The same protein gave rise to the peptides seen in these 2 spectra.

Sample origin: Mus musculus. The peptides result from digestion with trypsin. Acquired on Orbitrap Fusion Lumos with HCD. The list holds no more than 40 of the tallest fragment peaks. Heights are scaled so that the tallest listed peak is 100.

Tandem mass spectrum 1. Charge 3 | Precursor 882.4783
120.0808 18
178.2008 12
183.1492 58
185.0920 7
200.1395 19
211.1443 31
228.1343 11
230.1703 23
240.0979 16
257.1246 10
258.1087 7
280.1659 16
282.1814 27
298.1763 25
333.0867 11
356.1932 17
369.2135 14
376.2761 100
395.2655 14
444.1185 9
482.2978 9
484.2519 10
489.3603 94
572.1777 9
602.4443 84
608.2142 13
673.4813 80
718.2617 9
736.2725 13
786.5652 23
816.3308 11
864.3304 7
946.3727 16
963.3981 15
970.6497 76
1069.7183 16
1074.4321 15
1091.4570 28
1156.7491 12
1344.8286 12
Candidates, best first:
- NLQQC(cam)DGFQPISTSVSPLALIK(tmt) (0.99)
Annotation: {"imm(F)": 120.08, "internal PI-28": 183.15, "internal SP": 185.09, "a2": 200.14, "internal PI": 211.14, "b2": 228.13, "intact tag": 230.17, "internal QQ": 257.12, "internal PIS-18": 280.17, "internal PLA": 282.18, "internal PIS": 298.18, "internal C(cam)DG": 333.09, "b3": 356.19, "internal SPLA": 369.21, "y1": 376.28, "internal PLAL": 395.27, "b4": 484.25, "y2": 489.36, "y3": 602.44, "y4": 673.48, "y5": 786.57, "b7": 816.33, "b8-17": 946.37, "b8": 963.40, "y7": 970.65, "y8": 1069.72, "b9-17": 1074.43, "b9": 1091.46, "y9": 1156.75, "y11": 1344.83}

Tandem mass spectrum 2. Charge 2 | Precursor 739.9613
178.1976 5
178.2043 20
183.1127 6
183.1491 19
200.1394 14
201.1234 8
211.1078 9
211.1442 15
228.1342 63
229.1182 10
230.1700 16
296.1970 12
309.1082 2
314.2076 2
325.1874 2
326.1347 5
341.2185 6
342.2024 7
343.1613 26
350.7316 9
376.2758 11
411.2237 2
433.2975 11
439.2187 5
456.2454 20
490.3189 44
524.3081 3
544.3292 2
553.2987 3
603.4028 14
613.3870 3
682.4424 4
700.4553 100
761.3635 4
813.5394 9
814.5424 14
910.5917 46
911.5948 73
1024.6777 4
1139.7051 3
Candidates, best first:
- INIDIPLPLGGK(tmt) (0.99)
Annotation: {"internal IP-28": 183.15, "a2": 200.14, "internal ID-28": 201.12, "b2-17": 211.11, "internal IP": 211.14, "b2": 228.13, "internal ID": 229.12, "intact tag": 230.17, "internal PLGG": 325.19, "b3": 341.22, "internal IDI": 342.20, "internal NID": 343.16, "y1": 376.28, "y2": 433.30, "b4-17": 439.22, "b4": 456.25, "y3": 490.32, "y4": 603.40, "y5": 700.46, "y6": 813.54, "y7": 910.59}

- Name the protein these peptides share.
  Apolipoprotein B-100 (Apob, E9Q414).